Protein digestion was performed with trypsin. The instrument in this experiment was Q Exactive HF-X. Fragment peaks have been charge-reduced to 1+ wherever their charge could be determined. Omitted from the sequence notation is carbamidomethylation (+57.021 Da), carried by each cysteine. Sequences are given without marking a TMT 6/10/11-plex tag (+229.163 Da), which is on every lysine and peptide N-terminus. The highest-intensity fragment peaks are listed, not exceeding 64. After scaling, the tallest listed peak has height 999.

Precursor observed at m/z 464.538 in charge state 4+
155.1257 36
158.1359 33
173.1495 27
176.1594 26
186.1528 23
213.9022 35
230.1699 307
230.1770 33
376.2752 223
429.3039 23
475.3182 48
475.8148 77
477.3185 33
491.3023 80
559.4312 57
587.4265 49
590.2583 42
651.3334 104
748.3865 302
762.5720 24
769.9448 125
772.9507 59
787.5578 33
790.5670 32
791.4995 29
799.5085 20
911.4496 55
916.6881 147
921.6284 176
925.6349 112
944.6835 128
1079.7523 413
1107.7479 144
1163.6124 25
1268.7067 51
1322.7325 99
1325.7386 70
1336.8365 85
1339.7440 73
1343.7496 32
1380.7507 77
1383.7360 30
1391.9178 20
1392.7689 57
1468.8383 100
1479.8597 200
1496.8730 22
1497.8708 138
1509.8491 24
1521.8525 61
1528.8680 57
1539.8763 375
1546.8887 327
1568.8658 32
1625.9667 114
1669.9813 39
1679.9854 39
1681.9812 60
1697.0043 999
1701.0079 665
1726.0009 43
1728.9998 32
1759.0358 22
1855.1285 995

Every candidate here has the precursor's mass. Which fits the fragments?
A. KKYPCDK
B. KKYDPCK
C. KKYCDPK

Answer: A, KKYPCDK. The counts of b and y ions that match are 10 for A, 8 for B and 8 for C.

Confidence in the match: 99%
Fragment annotation:
mz,ion
230.1699,tag ion
376.2752,y1
491.3023,y2
559.4312,a1
587.4265,b1
651.3334,y3
748.3865,y4
911.4496,y5
916.6881,a2
944.6835,b2
1079.7523,a3
1107.7479,b3
1268.7067,y6
1479.8597,b6
1855.1285,precursor